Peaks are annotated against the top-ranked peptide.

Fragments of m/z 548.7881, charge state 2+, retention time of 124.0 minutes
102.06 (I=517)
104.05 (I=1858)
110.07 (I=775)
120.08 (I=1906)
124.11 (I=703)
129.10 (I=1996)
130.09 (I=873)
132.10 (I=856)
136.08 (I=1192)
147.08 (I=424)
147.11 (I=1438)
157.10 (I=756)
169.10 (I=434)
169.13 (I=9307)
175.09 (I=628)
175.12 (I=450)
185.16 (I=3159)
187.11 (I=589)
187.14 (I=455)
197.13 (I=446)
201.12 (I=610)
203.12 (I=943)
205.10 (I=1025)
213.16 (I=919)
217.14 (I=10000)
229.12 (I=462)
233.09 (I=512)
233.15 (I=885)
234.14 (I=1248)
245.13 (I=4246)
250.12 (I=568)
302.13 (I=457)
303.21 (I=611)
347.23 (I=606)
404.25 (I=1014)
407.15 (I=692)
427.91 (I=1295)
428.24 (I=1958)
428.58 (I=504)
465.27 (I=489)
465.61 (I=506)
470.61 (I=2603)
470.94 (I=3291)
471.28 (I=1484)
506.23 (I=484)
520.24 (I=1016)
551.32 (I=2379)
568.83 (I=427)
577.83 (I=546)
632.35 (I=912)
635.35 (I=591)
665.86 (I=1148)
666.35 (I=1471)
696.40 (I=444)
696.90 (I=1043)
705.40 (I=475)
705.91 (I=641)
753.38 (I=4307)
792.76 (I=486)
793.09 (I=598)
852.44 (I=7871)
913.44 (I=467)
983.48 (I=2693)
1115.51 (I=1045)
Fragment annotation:
mz,ion
104.05,imm. M
120.08,imm. F
129.10,y1-H2O
130.09,y1-NH3
147.11,y1
169.10,int. VS-H2O
187.11,int. VS
201.12,int. LS
217.14,a2
234.14,y2
245.13,b2
302.13,int. VSD
347.23,y3
404.25,y4
407.15,int. SDFG
551.32,y5
666.35,y6
753.38,y7
852.44,y8
983.48,y9
Putative peptide: IMVSDFGLSK
Match confidence: 0.99
Calculated mass: 1095.5634 Da
Bond coverage: 9 of 9
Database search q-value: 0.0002
Organism: Homo sapiens

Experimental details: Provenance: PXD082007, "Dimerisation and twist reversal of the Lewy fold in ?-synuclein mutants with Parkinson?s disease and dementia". organism=Homo sapiens. Sample conditions: material: brain; extract: sarkosyl-insoluble fraction; method: label-free LC-MS/MS, Q Exactive Plus. The protease used was trypsin. The spectra were recorded with HCD fragmentation.